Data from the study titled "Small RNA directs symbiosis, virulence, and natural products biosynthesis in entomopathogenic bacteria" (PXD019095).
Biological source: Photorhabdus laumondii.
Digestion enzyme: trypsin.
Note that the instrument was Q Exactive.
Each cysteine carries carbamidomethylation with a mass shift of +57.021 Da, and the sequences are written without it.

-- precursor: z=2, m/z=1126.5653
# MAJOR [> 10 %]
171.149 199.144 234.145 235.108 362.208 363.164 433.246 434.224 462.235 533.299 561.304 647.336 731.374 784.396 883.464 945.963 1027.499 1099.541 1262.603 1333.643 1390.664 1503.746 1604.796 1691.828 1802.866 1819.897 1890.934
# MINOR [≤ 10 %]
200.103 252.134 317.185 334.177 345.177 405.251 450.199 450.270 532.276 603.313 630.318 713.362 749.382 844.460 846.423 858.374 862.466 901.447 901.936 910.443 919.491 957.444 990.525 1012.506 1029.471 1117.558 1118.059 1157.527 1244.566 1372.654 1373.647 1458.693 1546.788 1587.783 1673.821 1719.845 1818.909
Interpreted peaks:
234.145 → y2 +SK
434.224 → y4 +AE
533.299 → y5 +V
647.336 → y6 +N
784.396 → y7 +H
883.464 → y8 +V
1012.506 → y9 +E
1099.541 → y10 +S
1262.603 → y11 +Y
1333.643 → y12 +A
1390.664 → y13 +G
1503.746 → y14 +L
1604.796 → y15 +T
1691.828 → y16 +S
846.423 → y16++
1819.897 → y17 +Q
910.443 → y17++
1890.934 → y18 +A
945.963 → y18++
1027.499 → y19++ +Y
199.144 → b2 +VV
362.208 → b3 +Y
433.246 → b4 +A
561.304 → b5 +Q
749.382 → b7 +ST
862.466 → b8 +L
919.491 → b9 +G
990.525 → b10 +A
1719.845 → b16
1818.909 → b17 +V
345.177 → y3-H2O
1372.654 → y13-H2O
1373.647 → y13-NH3
1673.821 → y16-H2O
1802.866 → y17-NH3
901.936 → y17-NH3++
731.374 → b7-H2O
844.460 → b8-H2O
1587.783 → b15-H2O
171.149 → a2
405.251 → a4
1117.558 → precursor-H2O++
1118.059 → precursor-NH3++
200.103 → AQ internal
235.108 → YA internal
334.177 → VYA internal
363.164 → YAQ internal
450.199 → YAQS internal
462.235 → VYAQ internal
Possible sequences:
#1 VVYAQSTLGAYSEVHNVAESK (0.99)
Modified residues: none | Molecular formula: C99H154N26O34 | Error: +1.8 ppm | Bond coverage: 17 of 20 | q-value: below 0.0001 | Protein: NADPH:quinone reductase (GPY51_22880, A0A6L9JQG5) | Position in protein: 85-105 | Precursor neutral mass: 2251.116 Da | Order not shown by the fragments: A18-E19, S20-K21